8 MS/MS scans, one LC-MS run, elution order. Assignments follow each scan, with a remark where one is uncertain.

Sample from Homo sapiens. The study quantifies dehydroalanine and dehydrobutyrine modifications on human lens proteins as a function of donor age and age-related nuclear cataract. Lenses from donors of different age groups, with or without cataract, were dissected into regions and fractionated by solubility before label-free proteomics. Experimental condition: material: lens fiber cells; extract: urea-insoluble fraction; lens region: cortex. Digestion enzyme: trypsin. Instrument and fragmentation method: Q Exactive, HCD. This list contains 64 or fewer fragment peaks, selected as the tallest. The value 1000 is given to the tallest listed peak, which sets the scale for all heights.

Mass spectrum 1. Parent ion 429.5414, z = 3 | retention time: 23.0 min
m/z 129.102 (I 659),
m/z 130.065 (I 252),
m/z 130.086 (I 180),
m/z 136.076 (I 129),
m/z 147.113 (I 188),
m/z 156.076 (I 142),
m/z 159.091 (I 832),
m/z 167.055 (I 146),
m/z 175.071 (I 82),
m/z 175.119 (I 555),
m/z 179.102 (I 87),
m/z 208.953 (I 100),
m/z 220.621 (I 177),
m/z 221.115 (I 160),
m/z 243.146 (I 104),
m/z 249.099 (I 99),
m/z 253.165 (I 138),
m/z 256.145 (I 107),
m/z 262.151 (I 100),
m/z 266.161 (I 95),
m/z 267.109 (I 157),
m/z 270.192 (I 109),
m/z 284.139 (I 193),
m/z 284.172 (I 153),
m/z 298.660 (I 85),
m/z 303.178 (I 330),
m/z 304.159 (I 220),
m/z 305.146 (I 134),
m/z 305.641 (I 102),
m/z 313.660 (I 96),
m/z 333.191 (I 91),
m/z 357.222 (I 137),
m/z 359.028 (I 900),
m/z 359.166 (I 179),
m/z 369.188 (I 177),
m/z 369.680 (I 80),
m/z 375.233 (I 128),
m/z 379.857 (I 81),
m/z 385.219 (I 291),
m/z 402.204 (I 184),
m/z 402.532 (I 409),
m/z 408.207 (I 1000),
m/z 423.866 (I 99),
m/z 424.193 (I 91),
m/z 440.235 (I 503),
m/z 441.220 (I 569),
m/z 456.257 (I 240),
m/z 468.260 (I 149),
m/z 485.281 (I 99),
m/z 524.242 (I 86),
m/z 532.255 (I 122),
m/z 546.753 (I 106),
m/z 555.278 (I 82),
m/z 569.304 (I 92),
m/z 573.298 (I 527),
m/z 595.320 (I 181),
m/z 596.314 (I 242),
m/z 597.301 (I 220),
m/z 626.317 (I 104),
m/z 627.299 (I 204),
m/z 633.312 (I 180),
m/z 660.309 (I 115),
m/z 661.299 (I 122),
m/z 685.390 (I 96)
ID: IRDM[+15.9949]Q[+0.9840]WHQR (prob. 0.65) / IRDM[+15.9949]QWHQ[+0.9840]R (prob. 0.25)
Measured neutral mass: 1285.602 Da
Explained peaks, assuming the first:
408.21,prec-CH4SO^3
159.09,W immonium
175.12,y1
440.24,y3
303.18,y2
385.22,b3
597.30,b5-CH4SO
220.62,y3^2
468.26,b4-CH4SO
253.17,b2-NH3
357.22,a3
305.15,y4-NH3^2
532.26,b4
661.30,b5
270.19,b2
626.32,y4
423.87,prec-NH3^3
313.66,y4^2
424.19,b6^2

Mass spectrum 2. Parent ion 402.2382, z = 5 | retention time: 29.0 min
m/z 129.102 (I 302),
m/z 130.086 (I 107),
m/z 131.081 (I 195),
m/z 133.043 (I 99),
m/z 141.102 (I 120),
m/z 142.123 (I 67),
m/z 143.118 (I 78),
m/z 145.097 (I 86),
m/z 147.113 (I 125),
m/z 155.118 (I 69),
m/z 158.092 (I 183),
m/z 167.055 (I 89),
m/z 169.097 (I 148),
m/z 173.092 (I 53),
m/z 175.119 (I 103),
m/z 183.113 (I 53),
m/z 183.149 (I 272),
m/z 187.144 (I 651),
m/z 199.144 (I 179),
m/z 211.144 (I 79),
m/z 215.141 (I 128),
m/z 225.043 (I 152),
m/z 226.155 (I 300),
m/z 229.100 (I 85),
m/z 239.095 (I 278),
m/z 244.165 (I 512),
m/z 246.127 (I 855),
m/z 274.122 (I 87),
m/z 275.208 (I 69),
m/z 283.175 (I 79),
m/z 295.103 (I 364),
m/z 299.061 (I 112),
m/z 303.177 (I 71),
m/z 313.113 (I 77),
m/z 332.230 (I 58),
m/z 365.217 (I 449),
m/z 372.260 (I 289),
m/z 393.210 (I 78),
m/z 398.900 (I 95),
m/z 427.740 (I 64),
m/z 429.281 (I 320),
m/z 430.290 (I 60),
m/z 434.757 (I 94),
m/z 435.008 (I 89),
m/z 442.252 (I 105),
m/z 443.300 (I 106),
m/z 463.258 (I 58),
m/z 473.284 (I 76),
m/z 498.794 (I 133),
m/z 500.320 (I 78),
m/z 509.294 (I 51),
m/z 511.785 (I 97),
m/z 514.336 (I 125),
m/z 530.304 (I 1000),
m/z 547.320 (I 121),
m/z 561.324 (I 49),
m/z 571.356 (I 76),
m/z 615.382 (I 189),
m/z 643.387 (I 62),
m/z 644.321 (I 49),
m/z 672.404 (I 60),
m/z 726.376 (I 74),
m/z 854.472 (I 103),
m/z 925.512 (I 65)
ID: TIPITREEK[+57.0215]PAVTAAPKK (prob. 0.15) / [+57.0215]-TIPITREEKPAVTAAPKK (prob. 0.10) / TIPITREEKPAVTAAPK[+57.0215]K (prob. 0.05)
Measured neutral mass: 2006.155 Da
Explained peaks, assuming the first:
187.14,a2
129.10,y1-H2O
372.26,y3
615.38,y6
215.14,b2
514.34,y5
147.11,y1
130.09,y1-NH3
443.30,y4
275.21,y2

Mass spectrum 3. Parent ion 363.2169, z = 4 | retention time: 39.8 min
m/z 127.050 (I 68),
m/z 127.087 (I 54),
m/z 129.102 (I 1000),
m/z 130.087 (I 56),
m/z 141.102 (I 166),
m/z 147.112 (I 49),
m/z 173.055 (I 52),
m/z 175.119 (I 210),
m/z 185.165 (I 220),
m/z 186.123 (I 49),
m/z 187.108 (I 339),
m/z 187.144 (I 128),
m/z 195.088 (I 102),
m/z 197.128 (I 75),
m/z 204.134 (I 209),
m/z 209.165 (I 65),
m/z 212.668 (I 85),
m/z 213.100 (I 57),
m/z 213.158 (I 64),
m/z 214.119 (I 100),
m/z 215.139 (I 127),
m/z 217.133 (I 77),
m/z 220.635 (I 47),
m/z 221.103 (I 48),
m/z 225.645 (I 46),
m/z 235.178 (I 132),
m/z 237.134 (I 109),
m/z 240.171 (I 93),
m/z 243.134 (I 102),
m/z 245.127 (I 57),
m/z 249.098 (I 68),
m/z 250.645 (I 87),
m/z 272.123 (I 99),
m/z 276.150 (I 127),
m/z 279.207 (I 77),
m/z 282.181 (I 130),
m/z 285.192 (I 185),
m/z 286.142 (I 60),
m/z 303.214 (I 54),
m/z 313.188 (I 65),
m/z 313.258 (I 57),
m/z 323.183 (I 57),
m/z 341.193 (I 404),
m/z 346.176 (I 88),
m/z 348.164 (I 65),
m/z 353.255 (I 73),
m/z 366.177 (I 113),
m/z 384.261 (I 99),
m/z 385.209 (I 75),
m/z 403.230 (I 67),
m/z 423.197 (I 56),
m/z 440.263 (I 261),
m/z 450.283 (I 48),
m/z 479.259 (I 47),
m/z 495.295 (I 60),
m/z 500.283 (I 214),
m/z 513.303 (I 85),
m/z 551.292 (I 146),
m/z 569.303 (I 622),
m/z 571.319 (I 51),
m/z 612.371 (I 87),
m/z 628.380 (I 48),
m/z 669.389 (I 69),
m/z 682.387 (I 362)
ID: [+57.0215]-VKVLGDVIEVHGK (prob. 0.50) / VK[+57.0215]VLGDVIEVHGK (prob. 0.20)
Measured neutral mass: 1448.838 Da
Explained peaks, assuming the first:
129.10,a1
569.30,y5
341.19,y3
682.39,y6
187.11,y2-NH3
440.26,y4
185.17,int VL-CO
204.13,y2
285.19,b2
551.29,y5-H2O
215.14,int IE-CO
276.15,y5-H2O^2
366.18,int EVH
237.13,int VH
243.13,int IE
195.09,int HG
384.26,b3
272.12,int GDV
240.17,b4-H2O^2
385.21,int VLGD
669.39,b6
348.16,int EVH-H2O
213.16,int VL
286.14,int LGD
323.18,y3-H2O
130.09,y1-NH3
423.20,int EVHG
173.06,int GD
186.12,y2-H2O
147.11,y1
220.64,y4^2
479.26,int IEVH

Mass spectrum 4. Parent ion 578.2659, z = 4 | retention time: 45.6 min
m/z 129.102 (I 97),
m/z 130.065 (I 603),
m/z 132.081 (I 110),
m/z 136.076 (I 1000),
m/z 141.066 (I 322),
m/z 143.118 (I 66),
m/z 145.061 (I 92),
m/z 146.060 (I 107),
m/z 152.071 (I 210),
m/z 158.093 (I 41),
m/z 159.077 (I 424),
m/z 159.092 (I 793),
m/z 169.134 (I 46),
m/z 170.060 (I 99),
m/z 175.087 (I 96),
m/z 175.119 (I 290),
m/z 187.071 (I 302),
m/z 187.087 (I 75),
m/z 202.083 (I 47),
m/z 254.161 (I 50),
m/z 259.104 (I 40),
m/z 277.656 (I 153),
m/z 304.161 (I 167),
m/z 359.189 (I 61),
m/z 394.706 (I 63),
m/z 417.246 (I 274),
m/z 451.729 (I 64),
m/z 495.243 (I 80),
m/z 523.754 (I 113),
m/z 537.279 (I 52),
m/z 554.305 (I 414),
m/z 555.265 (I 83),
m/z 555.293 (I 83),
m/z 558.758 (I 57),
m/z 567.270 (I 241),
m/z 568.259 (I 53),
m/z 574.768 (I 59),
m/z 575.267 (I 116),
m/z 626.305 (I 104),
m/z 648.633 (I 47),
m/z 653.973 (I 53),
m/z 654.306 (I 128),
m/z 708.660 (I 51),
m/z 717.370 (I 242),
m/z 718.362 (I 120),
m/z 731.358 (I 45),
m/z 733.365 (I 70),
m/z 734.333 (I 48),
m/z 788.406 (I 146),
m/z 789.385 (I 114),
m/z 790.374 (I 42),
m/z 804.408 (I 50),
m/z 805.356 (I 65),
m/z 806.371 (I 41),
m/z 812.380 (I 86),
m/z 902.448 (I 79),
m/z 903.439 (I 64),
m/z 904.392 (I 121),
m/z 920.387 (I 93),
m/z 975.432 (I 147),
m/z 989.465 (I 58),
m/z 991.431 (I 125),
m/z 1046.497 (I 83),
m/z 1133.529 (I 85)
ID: GEYPRWDAW[+15.9949]SGSNAYHIER (prob. 0.35) / GEYP[+15.9949]RWDAWSGSNAYHIER (prob. 0.20) / GEYPRW[+15.9949]DAWSGSNAYHIER (prob. 0.15)
Measured neutral mass: 2309.034 Da
Explained peaks, assuming the first:
136.08,Y immonium
159.09,W immonium
159.08,a2
554.31,y4
187.07,b2
175.12,y1
417.25,y3
717.37,y5
567.27,y10^2
304.16,y2
277.66,y4^2
975.43,b8
788.41,y6
654.31,y16^3
904.39,b7
523.75,y9^2
626.31,int PRWDA
145.06,int SG
1133.53,y10
555.27,int PRWD
1046.50,y9
495.24,y8^2
902.45,y7
451.73,y7^2
394.71,y6^2
359.19,y5^2
558.76,y10-NH3^2
537.28,y4-NH3
708.66,y17^3
254.16,int PR
202.08,int SN
158.09,y1-NH3
259.10,int GSN

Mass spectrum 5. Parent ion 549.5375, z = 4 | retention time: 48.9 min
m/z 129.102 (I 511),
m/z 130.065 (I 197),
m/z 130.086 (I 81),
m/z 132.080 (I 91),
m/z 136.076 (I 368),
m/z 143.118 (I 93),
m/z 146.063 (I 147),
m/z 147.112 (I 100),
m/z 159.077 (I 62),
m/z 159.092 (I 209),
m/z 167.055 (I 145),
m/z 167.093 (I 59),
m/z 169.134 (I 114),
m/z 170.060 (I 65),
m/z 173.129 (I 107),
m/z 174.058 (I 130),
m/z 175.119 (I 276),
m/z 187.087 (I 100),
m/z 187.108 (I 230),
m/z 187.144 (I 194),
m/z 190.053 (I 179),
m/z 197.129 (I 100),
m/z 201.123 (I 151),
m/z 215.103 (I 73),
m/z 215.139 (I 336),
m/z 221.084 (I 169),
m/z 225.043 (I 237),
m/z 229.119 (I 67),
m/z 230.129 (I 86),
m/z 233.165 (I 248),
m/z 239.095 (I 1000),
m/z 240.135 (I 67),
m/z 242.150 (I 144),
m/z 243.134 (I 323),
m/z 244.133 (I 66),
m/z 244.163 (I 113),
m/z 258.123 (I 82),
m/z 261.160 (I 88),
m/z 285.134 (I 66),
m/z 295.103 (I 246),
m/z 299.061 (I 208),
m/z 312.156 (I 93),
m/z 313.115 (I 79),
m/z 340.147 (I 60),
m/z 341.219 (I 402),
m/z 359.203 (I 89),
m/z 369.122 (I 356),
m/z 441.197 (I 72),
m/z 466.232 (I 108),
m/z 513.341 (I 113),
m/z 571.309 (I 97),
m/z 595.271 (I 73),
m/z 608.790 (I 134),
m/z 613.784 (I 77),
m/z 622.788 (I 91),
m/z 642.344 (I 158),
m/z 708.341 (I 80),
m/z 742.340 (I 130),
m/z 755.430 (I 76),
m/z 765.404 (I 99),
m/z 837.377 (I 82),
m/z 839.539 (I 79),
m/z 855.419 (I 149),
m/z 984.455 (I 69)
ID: DKQWH[+15.9949]LEGSFPVLATEPPK (prob. 0.20) / DKQW[+15.9949]HLEGSFPVLATEPPK (prob. 0.15)
Measured neutral mass: 2194.121 Da
Explained peaks, assuming the first:
129.10,y1-H2O
341.22,y3
159.09,W immonium
642.34,y6
244.16,y2
147.11,y1
571.31,y5
622.79,b10^2
130.09,y1-NH3
613.78,b10-H2O^2
755.43,y7
244.13,b2

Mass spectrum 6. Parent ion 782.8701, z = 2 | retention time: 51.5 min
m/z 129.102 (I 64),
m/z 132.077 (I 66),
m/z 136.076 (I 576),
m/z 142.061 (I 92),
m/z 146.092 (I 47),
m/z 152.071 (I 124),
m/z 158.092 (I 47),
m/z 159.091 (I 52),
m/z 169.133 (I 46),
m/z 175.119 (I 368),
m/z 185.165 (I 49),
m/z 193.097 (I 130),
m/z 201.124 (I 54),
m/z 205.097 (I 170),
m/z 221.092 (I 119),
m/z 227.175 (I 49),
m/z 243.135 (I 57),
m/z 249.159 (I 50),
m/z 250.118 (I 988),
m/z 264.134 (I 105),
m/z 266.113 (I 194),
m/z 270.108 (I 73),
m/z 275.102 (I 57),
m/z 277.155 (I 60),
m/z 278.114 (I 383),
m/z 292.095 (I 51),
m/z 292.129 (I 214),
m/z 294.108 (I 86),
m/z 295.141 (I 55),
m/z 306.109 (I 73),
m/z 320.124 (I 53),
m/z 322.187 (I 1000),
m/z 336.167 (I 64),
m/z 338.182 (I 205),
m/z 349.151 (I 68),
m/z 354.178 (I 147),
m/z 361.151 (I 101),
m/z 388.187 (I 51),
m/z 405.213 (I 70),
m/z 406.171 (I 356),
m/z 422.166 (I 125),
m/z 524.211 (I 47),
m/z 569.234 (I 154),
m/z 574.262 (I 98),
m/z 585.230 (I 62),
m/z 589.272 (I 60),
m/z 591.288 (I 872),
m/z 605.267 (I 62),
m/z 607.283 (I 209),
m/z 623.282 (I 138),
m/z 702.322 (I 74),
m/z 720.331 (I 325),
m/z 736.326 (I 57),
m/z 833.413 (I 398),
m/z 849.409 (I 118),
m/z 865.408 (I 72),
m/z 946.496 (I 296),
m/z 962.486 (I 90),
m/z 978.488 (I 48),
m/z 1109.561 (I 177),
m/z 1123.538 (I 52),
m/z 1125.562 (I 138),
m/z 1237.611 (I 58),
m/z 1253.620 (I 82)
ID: [+57.0215]-GYAGYFDLWPYR (prob. 0.75)
Measured neutral mass: 1563.726 Da
Explained peaks:
250.12,a2
136.08,Y immonium
278.11,b2
175.12,y1
406.17,b4
292.13,int YAG
338.18,y2
569.23,b5
349.15,b3
159.09,W immonium
978.49,y7-H2O
158.09,y1-NH3

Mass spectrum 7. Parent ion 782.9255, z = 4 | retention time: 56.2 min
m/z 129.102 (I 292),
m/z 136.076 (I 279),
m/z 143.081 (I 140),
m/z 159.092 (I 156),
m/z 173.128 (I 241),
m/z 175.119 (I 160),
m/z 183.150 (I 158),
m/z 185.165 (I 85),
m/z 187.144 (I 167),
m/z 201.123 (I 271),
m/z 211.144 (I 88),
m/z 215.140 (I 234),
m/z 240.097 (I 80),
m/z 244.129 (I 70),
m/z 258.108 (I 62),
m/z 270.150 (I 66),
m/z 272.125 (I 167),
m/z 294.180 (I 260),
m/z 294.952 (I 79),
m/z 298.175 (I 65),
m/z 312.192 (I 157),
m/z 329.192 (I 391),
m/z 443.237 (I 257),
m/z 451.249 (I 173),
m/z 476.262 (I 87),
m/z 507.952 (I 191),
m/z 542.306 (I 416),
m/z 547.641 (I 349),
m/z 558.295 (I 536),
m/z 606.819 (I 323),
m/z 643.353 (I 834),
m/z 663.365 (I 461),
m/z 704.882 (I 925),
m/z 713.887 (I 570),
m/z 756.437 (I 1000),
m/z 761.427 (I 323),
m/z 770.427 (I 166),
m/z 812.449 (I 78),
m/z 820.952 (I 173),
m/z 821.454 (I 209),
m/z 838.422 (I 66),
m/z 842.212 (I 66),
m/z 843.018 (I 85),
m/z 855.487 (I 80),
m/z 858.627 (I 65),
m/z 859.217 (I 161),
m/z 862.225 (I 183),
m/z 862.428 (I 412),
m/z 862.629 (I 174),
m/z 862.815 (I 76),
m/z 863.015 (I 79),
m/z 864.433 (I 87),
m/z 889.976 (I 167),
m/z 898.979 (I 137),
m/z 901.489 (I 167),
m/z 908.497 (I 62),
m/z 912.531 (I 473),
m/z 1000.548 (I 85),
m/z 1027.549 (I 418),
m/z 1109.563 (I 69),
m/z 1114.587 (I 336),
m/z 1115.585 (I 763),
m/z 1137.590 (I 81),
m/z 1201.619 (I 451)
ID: KYRIPAD[+57.0215]VDPLTITSSLSSDGVLTVNGPR (prob. 0.35) / [+57.0215]-KYRIPADVDPLTITSSLSSDGVLTVNGPR (prob. 0.15) / K[+57.0215]YRIPADVDPLTITSSLSSDGVLTVNGPR (prob. 0.15)
Measured neutral mass: 3127.673 Da
Explained peaks, assuming the first:
756.44,y7
704.88,b12-H2O^2
643.35,y6
1115.59,b9
713.89,b12^2
558.30,b9^2
912.53,y9
663.37,b11^2
1201.62,y12
1027.55,y10
542.31,y5
329.19,y3
547.64,b14^3
1114.59,y11
606.82,b10^2
761.43,b13-H2O^2
136.08,Y immonium
201.12,int SL
294.18,int PLT-H2O
443.24,y4
173.13,int SL-CO
215.14,int LT
821.45,b14^2 iso1
820.95,b14^2
451.25,b7^2
187.14,int LT-CO
272.13,int D[+57.0215]V
901.49,b7
770.43,b13^2
175.12,y1
183.15,int IP-CO
312.19,int PLT
898.98,b16-H2O^2
211.14,int IP
476.26,b12^3
1000.55,b8
1137.59,b21^2
812.45,b14-NH3^2
244.13,int D[+57.0215]V-CO

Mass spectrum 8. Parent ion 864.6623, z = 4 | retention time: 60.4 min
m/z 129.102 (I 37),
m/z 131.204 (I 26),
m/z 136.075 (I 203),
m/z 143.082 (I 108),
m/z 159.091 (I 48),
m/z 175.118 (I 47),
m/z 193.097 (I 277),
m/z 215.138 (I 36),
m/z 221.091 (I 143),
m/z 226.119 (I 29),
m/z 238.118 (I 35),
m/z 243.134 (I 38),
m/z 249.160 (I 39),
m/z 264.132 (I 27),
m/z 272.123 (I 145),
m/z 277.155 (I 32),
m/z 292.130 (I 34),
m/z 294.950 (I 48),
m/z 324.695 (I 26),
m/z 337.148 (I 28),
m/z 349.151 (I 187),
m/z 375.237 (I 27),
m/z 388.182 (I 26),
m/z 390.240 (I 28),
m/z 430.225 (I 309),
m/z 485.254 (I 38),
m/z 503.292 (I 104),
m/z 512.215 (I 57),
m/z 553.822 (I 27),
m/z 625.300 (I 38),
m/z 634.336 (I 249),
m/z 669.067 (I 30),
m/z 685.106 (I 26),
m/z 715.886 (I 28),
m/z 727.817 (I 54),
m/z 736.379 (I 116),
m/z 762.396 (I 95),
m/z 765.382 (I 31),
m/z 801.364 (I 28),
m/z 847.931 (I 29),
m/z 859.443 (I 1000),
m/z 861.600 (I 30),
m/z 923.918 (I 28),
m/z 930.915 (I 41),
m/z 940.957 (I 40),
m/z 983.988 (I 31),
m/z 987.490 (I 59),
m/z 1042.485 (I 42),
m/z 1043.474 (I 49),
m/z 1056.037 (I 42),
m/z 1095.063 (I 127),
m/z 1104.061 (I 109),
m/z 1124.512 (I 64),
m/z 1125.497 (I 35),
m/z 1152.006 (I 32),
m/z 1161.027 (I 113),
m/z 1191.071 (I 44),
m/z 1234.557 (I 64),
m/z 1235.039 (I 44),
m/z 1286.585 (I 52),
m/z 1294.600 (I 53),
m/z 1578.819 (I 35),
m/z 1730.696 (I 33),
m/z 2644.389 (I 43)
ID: GYQYLLEPGDFRHWN[+0.9840]EWGAFQPQMQSLR picked at isotope +1 (prob. 0.90)
Theoretical neutral mass: 3453.5989 Da
Measured neutral mass: 3454.620 Da (M+1 peak)
Order not shown by the fragments: G1-Y2, L6-E7, P8-G18, S26-L27
Explained peaks:
859.44,y7
430.23,y7^2
193.10,a2
634.34,y5
136.08,Y immonium
349.15,b3
221.09,b2
1161.03,b19^2
503.29,y4
762.40,y6
1234.56,b20^2
987.49,y8
512.22,b4
1294.60,y21^2
159.09,W immonium
175.12,y1
930.92,b15-NH3^2
249.16,int YL-CO
485.25,y8-H2O^2
243.13,int LE
625.30,b5
215.14,int LE-CO
1125.50,b18^2
292.13,int YQ
1152.01,b19-H2O^2
277.16,int YL
226.12,int QP
390.24,int YLL
264.13,int YQ-CO
375.24,y3